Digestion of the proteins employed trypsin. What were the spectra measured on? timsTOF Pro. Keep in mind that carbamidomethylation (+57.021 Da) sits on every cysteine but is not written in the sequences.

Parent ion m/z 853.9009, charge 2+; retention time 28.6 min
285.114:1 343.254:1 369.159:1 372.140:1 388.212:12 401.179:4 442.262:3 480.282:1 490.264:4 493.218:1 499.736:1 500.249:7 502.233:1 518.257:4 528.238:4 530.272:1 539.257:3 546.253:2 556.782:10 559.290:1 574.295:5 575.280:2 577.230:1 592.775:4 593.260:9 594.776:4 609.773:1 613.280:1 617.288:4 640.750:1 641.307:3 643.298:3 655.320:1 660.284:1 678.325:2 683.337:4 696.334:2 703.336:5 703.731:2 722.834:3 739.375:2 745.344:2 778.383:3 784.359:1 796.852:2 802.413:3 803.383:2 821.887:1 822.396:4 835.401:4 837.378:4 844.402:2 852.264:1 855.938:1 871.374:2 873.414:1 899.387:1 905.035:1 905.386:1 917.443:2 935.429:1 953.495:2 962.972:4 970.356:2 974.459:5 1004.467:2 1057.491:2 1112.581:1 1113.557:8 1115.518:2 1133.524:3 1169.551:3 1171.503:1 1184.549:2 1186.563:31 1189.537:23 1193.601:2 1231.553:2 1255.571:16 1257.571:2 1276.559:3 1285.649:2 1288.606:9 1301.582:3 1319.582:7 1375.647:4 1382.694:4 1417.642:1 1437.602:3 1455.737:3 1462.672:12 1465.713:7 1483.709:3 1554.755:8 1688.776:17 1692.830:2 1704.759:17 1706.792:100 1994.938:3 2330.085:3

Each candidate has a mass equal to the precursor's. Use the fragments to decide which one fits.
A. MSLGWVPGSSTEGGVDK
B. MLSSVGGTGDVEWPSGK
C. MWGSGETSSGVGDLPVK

Option B: MLSSVGGTGDVEWPSGK. Matching b and y ions: 1 for A, 16 for B and 0 for C.

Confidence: 99%
Peak labels:
388.212 → y4+
401.179 → b4-H2O+
490.264 → a5+
500.249 → b5-H2O+
518.257 → b5+
574.295 → y5+
575.280 → b6+
703.336 → y6+
722.834 → y15-H2O++
802.413 → y7+
905.386 → b10+
917.443 → y8+
974.459 → y9+
1004.467 → b11+
1057.491 → y10-H2O+
1115.518 → b12-H2O+
1133.524 → b12+
1189.537 → y12+
1288.606 → y13+
1301.582 → b13-H2O+
1319.582 → b13+
1375.647 → y14+
1462.672 → y15+
1706.792 → parent+